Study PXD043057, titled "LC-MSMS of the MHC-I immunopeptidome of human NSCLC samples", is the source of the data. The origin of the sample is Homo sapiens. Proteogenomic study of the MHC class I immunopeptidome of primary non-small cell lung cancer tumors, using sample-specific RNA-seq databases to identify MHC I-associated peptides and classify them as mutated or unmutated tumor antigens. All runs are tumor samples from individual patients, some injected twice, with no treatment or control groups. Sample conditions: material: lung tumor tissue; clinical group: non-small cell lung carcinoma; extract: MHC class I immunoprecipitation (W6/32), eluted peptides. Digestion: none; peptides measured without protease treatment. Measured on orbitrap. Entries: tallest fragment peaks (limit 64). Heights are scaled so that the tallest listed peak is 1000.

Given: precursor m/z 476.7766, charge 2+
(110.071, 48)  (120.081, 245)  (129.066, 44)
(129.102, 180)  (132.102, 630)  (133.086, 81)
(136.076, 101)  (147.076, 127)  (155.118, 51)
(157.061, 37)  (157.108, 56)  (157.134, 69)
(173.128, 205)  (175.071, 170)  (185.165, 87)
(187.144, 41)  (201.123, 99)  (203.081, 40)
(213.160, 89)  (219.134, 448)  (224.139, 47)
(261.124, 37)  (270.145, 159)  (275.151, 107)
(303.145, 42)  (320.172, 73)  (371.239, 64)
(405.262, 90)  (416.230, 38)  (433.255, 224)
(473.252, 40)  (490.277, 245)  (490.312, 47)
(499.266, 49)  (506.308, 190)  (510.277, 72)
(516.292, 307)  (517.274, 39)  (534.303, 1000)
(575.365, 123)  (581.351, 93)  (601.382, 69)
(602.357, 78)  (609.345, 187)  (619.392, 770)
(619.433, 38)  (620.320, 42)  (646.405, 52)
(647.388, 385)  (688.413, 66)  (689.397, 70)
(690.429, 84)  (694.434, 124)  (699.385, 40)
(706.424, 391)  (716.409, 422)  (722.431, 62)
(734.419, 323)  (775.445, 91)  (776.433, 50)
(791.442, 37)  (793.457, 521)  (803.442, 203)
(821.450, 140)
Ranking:
- RYLTISSL 99%
Modifications: none
Calculated mass: 951.5389 Da
Mass error: -0.3 ppm
Share of listed intensity explained: 67%
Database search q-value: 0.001
Residues whose order the peaks leave open: R1-Y2
Ions assigned:
(110.071, 48) [none]  (120.081, 245) [none]  (129.066, 44) [none]
(129.102, 180) [none]  (132.102, 630) [y1]  (133.086, 81) [none]
(136.076, 101) [imm. Y]  (147.076, 127) [internal SS-CO]  (155.118, 51) [none]
(157.061, 37) [internal SS-H2O]  (157.108, 56) [none]  (157.134, 69) [none]
(173.128, 205) [none]  (175.071, 170) [internal SS]  (185.165, 87) [none]
(187.144, 41) [none]  (201.123, 99) [y2-H2O]  (203.081, 40) [none]
(213.160, 89) [none]  (219.134, 448) [y2]  (224.139, 47) [none]
(261.124, 37) [none]  (270.145, 159) [none]  (275.151, 107) [none]
(303.145, 42) [b2-NH3]  (320.172, 73) [b2]  (371.239, 64) [none]
(405.262, 90) [a3]  (416.230, 38) [b3-NH3]  (433.255, 224) [b3]
(473.252, 40) [none]  (490.277, 245) [none]  (490.312, 47) [none]
(499.266, 49) [none]  (506.308, 190) [a4]  (510.277, 72) [none]
(516.292, 307) [b4-H2O]  (517.274, 39) [b4-NH3]  (534.303, 1000) [b4]
(575.365, 123) [none]  (581.351, 93) [none]  (601.382, 69) [none]
(602.357, 78) [none]  (609.345, 187) [none]  (619.392, 770) [a5]
(619.433, 38) [none]  (620.320, 42) [none]  (646.405, 52) [none]
(647.388, 385) [b5]  (688.413, 66) [none]  (689.397, 70) [none]
(690.429, 84) [none]  (694.434, 124) [none]  (699.385, 40) [none]
(706.424, 391) [a6]  (716.409, 422) [b6-H2O]  (722.431, 62) [none]
(734.419, 323) [b6]  (775.445, 91) [none]  (776.433, 50) [none]
(791.442, 37) [none]  (793.457, 521) [a7]  (803.442, 203) [b7-H2O]
(821.450, 140) [b7]